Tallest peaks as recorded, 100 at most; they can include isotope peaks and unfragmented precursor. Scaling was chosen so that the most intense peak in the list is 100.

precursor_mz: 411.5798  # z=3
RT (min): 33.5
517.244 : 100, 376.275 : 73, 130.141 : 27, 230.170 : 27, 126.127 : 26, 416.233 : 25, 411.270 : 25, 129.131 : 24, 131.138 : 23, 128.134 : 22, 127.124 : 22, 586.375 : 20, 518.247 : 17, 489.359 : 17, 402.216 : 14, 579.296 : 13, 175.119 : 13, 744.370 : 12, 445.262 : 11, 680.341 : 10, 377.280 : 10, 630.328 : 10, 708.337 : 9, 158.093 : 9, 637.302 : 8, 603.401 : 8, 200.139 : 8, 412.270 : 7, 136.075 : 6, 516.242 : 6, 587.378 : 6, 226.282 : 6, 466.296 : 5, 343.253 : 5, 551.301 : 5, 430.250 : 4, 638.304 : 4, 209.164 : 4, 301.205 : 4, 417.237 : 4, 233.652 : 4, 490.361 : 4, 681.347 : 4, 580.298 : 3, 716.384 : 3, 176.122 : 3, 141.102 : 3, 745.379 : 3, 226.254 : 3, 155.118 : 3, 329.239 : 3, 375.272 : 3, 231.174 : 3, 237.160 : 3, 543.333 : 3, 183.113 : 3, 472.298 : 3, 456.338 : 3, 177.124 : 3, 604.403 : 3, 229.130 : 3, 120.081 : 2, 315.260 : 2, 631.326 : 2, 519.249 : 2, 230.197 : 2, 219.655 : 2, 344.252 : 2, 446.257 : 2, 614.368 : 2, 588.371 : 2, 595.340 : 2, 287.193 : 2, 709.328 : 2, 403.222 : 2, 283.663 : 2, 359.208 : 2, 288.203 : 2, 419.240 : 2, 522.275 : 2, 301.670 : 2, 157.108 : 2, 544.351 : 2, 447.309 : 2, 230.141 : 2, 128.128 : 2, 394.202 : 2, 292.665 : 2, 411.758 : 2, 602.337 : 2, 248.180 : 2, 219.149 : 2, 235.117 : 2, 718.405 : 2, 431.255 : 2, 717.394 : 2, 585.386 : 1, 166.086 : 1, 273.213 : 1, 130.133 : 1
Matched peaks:
517.244: b3
376.275: y1
130.141: reporter ion
230.170: intact tag
126.127: reporter ion
129.131: reporter ion
131.138: reporter ion
128.134: reporter ion
127.124: reporter ion
586.375: y3-NH3
518.247: b3 isotope
489.359: y2
402.216: b2
744.370: b5
377.280: y1 isotope
630.328: b4
603.401: y3
587.378: y3-NH3 isotope
490.361: y2 isotope
745.379: b5 isotope
231.174: intact tag isotope
604.403: y3 isotope
631.326: b4 isotope
519.249: b3 2nd isotope
287.193: b1
403.222: b2 isotope
128.128: reporter ion
602.337: a4
585.386: y3-H2O
130.133: reporter ion
Best match: [TMT6plex]-GDDINIK[TMT6plex] 99%
Share of listed intensity explained: 62% | Bond coverage: 6 of 6 | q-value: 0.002 | Precursor neutral mass: 1231.718 Da | Order not fixed by the main ion series: none

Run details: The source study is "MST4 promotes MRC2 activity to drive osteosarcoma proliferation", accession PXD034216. This one is from Homo sapiens. Sample conditions: strain: SaOS-2; material: osteosarcoma cells; tmt mix: MST4 overexpression and empty vector control, three replicates each. Proteolysis was carried out with trypsin. Which instrument and fragmentation? Orbitrap Fusion and HCD.